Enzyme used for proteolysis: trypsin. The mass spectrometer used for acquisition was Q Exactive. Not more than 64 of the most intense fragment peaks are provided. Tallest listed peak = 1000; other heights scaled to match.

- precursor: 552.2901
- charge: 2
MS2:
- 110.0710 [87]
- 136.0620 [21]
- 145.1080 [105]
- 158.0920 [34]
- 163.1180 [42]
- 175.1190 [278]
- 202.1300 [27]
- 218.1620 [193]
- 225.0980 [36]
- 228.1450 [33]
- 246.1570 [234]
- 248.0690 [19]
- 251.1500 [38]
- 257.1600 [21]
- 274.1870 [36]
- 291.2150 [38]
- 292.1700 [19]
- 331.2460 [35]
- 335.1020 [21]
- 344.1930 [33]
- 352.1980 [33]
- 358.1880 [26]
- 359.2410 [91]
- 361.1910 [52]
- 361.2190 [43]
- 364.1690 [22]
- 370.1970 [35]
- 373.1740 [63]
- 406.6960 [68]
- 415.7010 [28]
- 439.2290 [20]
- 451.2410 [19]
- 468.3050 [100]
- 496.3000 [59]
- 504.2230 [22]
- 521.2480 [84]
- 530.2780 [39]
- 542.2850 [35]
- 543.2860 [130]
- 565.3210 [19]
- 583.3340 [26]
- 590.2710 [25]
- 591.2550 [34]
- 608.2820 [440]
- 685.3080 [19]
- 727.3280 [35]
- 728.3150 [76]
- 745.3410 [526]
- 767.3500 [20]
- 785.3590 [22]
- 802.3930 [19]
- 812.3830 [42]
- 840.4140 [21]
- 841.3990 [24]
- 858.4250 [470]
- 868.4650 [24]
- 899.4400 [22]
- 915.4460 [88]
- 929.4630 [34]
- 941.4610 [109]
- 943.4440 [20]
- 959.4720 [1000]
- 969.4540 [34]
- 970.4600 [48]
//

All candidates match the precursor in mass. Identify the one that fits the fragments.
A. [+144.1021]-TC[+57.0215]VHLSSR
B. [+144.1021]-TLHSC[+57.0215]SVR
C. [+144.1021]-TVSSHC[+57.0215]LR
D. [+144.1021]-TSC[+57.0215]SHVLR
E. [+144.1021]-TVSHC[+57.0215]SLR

Candidate B. The number of matched b and y ions is 4 for A, 15 for B, 4 for C, 4 for D and 4 for E.

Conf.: 99%
Annotation:
imm. H: 110.0710
cleaved tag: 145.1080
y1-NH3: 158.0920
y1: 175.1190
a1: 218.1620
int. HS: 225.0980
b1: 246.1570
int. SC[+57.0215]: 248.0690
int. LH: 251.1500
y2-NH3: 257.1600
y2: 274.1870
b4++: 292.1700
a2: 331.2460
int. SC[+57.0215]S: 335.1020
y3-NH3: 344.1930
b2: 359.2410
y3: 361.2190
y6-H2O++: 364.1690
y6++: 373.1740
b6-H2O++: 406.6960
b6++: 415.7010
a3: 468.3050
b3: 496.3000
y4-NH3: 504.2230
y4: 521.2480
p-H2O++: 543.2860
b4-H2O: 565.3210
b4: 583.3340
y5-H2O: 590.2710
y5-NH3: 591.2550
y5: 608.2820
y6-H2O: 727.3280
y6-NH3: 728.3150
y6: 745.3410
b6-H2O: 812.3830
y7-H2O: 840.4140
y7-NH3: 841.3990
y7: 858.4250
b7: 929.4630